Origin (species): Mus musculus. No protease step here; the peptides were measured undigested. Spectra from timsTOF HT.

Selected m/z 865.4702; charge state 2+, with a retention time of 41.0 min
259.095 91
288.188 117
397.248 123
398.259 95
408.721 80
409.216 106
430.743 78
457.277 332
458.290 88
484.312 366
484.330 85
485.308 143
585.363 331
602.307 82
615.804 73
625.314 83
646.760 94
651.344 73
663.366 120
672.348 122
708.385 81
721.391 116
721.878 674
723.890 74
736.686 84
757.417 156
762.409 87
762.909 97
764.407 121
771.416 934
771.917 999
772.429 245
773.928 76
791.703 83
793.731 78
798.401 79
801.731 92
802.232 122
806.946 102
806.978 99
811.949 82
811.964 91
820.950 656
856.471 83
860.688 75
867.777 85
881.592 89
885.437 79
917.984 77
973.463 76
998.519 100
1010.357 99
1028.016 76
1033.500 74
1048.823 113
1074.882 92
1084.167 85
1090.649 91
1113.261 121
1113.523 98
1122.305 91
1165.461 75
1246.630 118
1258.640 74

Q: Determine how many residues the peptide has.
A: Number of residues: 16.

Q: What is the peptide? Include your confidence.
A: SKQLPDESLFTPVVVA 99%

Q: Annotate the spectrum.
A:
  288.188 y3
  484.312 y5
  585.363 y6
  457.277 b4
  798.401 b7
  885.437 b8
  998.519 b9
  1246.630 b11
  672.348 b12++
  721.878 b13++
  771.416 b14++
  820.950 b15++
  651.344 b6-H2O
  762.409 b14-H2O++
  762.909 b14-NH3++
  811.949 b15-H2O++
  856.471 prec-H2O++
  397.248 internal TPVV
  771.917 b14++ M+1

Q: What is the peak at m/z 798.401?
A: Identity of m/z 798.401: b7 - the first 7 residues (SKQLPDE), charge 1+.

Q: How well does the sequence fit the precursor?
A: With a calculated m/z of 865.4722, the error comes to -2.3 ppm.

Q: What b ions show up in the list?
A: b4, b7, b8, b9, b11, b12, b13, b14 and b15.

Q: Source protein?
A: Macrophage colony-stimulating factor 1 receptor (Csf1r, P09581), residues 504 to 519.